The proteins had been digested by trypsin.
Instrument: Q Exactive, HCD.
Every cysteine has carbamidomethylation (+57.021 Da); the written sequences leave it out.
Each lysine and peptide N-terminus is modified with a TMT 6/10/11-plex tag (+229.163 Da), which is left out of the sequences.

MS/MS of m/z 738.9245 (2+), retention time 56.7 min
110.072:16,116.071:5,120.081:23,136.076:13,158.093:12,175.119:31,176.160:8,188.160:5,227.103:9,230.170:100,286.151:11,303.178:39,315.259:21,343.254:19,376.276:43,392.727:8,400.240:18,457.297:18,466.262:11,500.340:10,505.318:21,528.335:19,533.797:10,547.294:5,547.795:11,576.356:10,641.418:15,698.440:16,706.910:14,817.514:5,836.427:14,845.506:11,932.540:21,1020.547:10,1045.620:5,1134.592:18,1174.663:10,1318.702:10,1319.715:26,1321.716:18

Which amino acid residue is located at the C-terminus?
R, arginine.

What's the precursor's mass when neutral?
That works out to 1475.834 Da: (m/z − 1.00728) × 2.

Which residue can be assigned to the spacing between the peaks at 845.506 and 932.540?
Between the peaks lies a gap of 87.034, matching serine (S), for which the residue mass is 87.032.

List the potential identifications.
LNALGFSLEQR
Confidence: 0.99

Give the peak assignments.
y1 (175.12), y2 (303.18), y7 (836.43), y9 (1020.55), y10 (1134.59), b1 (343.25), b2 (457.30), b3 (528.34), b4 (641.42), b5 (698.44), b6 (845.51), b7 (932.54), b8 (1045.62), b9 (1174.66), y1-NH3 (158.09), y2-NH3 (286.15), a1 (315.26), a3 (500.34), a6 (817.51), Imm-F (120.08), intact tag (230.17)

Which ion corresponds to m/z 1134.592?
It is y10 at m/z 1134.592: the last 10 residues (NALGFSLEQR), charge 1+.

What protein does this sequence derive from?
Cytospin-A (Specc1l, Q2KN99), residues 272 to 282.

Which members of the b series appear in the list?
b1, b2, b3, b4, b5, b6, b7, b8 and b9.